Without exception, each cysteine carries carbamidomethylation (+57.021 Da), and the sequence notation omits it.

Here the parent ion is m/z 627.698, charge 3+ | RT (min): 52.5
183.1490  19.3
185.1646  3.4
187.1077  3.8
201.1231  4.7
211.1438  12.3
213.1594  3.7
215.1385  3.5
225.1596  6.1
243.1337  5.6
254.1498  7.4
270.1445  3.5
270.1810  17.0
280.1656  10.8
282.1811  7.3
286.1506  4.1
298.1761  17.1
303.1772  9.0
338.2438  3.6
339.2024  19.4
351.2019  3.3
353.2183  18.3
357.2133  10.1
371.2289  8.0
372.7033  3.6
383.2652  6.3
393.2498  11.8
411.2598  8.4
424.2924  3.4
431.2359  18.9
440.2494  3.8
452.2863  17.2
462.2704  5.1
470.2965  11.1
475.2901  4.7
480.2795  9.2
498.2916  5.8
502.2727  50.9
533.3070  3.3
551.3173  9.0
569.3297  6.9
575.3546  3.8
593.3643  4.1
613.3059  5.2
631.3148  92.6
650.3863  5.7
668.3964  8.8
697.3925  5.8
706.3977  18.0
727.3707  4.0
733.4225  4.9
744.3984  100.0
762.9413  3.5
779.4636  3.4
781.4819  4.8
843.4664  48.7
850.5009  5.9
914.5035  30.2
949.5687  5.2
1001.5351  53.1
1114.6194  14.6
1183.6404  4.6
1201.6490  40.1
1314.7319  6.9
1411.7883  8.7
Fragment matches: internal-LP-CO (183.1490); internal-VL-CO (185.1646); internal-VS (187.1077); internal-SL (201.1231); internal-LP (211.1438); internal-VL (213.1594); internal-LE-CO (215.1385); internal-LE (243.1337); b3+ (270.1810); internal-SLP-H2O (280.1656); y2-NH3+ (286.1506); internal-SLP (298.1761); y2+ (303.1772); b4-H2O+ (339.2024); b4+ (357.2133); internal-LSAV (371.2289); y6++ (372.7033); internal-SLPI (411.2598); y3+ (431.2359); b5-H2O+ (452.2863); b5+ (470.2965); internal-PISLS (498.2916); y4+ (502.2727); internal-PISLSA (569.3297); y5-H2O+ (613.3059); y5+ (631.3148); y13-H2O++ (697.3925); y13++ (706.3977); y6-NH3+ (727.3707); y6+ (744.3984); y14++ (762.9413); y7+ (843.4664); y8+ (914.5035); b10-H2O+ (949.5687); y9+ (1001.5351); y10+ (1114.6194); y11-H2O+ (1183.6404); y11+ (1201.6490); y12+ (1314.7319); y13+ (1411.7883)
ID: AVVSLPISLSAVLEAQQR - secure
Mods: none
Monoisotopic mass: 1880.0731 Da
Taxon: Chaetomium thermophilum
Neutral mass: 1880.072 Da
Order not shown by the fragments: A1-V3, Q17-R18

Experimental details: Derived from Thermochaetoides thermophila. Purified complex I reduced with TCEP, alkylated with IAA, digested on S-Trap, C18 desalted; nanoLC on 50 cm C18 column, 45 min gradient, Orbitrap Fusion Lumos data-dependent HCD. The proteins were cleaved with trypsin. Acquisition details: instrument Orbitrap Fusion Lumos, fragmentation HCD.